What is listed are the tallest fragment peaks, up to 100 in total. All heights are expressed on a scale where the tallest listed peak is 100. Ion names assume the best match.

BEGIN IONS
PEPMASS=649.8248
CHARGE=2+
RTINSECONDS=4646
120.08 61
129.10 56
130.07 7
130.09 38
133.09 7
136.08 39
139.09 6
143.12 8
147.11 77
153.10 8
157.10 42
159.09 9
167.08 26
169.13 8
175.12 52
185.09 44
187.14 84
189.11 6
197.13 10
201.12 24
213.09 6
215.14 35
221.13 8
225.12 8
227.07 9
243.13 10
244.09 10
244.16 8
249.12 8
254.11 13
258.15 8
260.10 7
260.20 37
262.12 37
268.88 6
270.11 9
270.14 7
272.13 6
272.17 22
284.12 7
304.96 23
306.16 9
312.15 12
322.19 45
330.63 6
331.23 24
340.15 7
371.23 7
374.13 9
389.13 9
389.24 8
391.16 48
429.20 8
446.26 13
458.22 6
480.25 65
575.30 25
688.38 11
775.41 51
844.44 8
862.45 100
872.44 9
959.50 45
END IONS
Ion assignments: y1 147.11, y2 260.20, y3 331.23, y4 446.26, y5 575.30, y6 688.38, y7 775.41, y8 862.45, y9 959.50, y9++ 480.25, b2 227.07, b3 340.15, y1-H2O 129.10, y1-NH3 130.09, y8-H2O 844.44, a3 312.15, LEDA internal 429.20
Proposed peptide: (-17.03)-QDIPSSLEDALK
Probability correct: 99%
Runners-up: nothing close
Calculated monoisotopic mass: 1297.6402 Da | Explained intensity: 41% | Bonds covered: 10 of 11 | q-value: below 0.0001 | Protein match: Kinetochore-associated protein 1 (Kntc1, Q8C3Y4) | Protein positions: 871-882 | Observed mass: 1297.635 Da | Order not fixed by the main ion series: Q1-D2

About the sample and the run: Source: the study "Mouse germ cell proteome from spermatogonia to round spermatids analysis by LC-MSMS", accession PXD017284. The specimen is from Mus musculus. The sample: material: male germ cells; time: round spermatids; fraction: fraction 1. The enzyme used for digestion was trypsin. Spectra were acquired by HCD fragmentation; the instrument was Q Exactive HF.